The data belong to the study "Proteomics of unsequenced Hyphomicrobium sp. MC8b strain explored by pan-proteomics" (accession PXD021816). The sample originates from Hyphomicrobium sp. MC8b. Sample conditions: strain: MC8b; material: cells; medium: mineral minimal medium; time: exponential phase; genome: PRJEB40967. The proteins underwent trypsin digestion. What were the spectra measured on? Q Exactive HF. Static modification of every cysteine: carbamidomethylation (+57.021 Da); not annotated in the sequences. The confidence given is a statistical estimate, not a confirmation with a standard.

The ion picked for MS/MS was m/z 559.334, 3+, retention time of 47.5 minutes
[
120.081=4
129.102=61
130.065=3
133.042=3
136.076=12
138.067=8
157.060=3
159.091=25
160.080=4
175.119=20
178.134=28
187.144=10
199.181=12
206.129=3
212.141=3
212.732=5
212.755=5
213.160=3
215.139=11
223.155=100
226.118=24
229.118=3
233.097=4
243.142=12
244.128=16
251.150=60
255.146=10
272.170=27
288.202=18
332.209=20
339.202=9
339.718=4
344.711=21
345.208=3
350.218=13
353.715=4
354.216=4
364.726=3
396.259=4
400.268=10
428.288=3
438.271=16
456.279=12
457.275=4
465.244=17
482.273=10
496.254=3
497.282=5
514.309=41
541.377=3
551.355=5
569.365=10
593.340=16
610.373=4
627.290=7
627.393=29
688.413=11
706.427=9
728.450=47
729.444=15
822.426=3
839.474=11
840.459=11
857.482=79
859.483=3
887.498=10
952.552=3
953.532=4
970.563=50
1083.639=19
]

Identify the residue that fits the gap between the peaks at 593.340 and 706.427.
Spacing 113.087 -> leucine or isoleucine (L/I), residue mass 113.084.

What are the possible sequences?
* HIVDKLIETINKPR [0.99]

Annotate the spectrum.
a2 at 223.16; y7 at 857.48; b2 at 251.15; y8 at 970.56; y6 at 728.45; y4 at 514.31; y5 at 627.39; y2 at 272.17; b6-H2O^2 at 344.71; y1 at 175.12; b3-H2O at 332.21; y9 at 1083.64; b4 at 465.24; b5 at 593.34; internal DK at 244.13; b3 at 350.22; internal NK at 243.14; internal IVDK at 456.28; internal TI at 215.14; b6-H2O at 688.41; y7-H2O at 839.47; y7-NH3 at 840.46; y3 at 400.27; internal TI-CO at 187.14; y2-NH3 at 255.15; b6 at 706.43; y4-NH3 at 497.28; internal TINK at 457.28; b6^2 at 353.72; y8-NH3 at 953.53; y5-NH3 at 610.37; internal IV at 213.16; y8-H2O at 952.55; y6^2 at 364.73

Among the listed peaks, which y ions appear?
y1, y2, y3, y4, y5, y6, y7, y8 and y9.